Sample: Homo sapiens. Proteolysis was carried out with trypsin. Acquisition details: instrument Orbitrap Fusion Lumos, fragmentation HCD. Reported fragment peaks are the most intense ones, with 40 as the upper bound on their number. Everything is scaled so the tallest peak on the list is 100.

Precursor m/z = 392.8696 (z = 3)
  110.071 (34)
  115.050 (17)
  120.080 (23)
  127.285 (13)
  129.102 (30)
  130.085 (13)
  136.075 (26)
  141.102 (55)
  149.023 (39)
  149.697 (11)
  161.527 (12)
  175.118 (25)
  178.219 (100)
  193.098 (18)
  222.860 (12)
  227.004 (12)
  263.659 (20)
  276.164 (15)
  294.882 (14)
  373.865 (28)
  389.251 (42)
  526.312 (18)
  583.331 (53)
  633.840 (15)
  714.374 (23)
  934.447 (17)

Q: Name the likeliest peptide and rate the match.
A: K[GG]GYMGHLTR (0.99)

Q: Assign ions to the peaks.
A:
583.331 y5
389.251 y3
110.071 immonium H
136.075 immonium Y
175.118 y1
714.374 y6
263.659 y4^2
526.312 y4
934.447 y8
276.164 y2

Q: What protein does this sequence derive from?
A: Serine/threonine-protein phosphatase 6 regulatory subunit 1 (PPP6R1, Q9UPN7), residues 461 to 469.